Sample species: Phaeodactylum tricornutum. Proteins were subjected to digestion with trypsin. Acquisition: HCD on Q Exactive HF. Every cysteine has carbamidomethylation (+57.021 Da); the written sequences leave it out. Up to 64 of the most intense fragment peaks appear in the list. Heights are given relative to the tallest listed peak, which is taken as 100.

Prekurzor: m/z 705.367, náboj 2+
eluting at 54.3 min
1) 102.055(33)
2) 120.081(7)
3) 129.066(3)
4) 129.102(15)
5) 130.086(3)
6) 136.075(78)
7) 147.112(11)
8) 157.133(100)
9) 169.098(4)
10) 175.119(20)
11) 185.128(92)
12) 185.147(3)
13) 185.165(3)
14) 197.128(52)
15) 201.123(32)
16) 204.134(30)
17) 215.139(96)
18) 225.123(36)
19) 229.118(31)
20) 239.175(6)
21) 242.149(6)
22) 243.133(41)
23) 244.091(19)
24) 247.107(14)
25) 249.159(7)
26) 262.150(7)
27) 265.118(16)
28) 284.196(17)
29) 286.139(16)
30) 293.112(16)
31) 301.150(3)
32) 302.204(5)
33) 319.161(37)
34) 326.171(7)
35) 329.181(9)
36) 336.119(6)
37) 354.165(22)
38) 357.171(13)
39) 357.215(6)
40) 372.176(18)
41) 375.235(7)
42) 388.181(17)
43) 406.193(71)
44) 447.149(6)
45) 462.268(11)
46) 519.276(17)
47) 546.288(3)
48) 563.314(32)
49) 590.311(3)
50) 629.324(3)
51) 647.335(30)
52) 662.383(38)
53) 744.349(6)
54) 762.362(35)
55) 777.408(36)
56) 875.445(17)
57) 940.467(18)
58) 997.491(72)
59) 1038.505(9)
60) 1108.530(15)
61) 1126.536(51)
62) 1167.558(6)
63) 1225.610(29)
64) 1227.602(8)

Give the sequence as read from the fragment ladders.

Neutral precursor mass: 1408.719 Da, from m/z 705.367 at charge 2+.

y series, read from the C-terminus, beginning at water plus a proton (19.018):
y1 175.119: +156.101 = R
y2 262.150: +87.031 = S
y3 375.235: +113.085 = L/I
y4 462.268: +87.033 = S
y5 563.314: +101.046 = T
y6 662.383: +99.069 = V
y7 777.408: +115.025 = D
y8 940.467: +163.059 = Y
y9 997.491: +57.024 = G
y10 1126.536: +129.045 = E
y11 1225.610: +99.074 = V
Final y -> MH+: 184.12 = perhaps A + L/I (order unknown)

b series | from N-terminus | start H+ (1.007):
b2 185.128: +184.121 = perhaps A + L/I (order unknown)
b3 284.196: +99.068 = V

So far the sequence reads {184.121}VEGYDVTSLSR, with masses in place of the unread parts. I and L are not distinguished.

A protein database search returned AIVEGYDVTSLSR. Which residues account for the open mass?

184.121 Da is AI, whose residues add up to 184.121.
Peptide mass: 1408.720 Da (calculated).

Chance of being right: 99%
Labelled peaks:
ion	m/z
immonium E	102.055
immonium Y	136.075
a2	157.133
y1	175.119
b2	185.128
int. VT	201.123
int. VE	229.118
y2	262.150
b3	284.196
int. VEG	286.139
int. GYD	336.119
y3	375.235
y4	462.268
y5-NH3	546.288
y5	563.314
y6	662.383
y7	777.408
y8	940.467
y9	997.491
y10-H2O	1108.530
y10	1126.536
y11	1225.610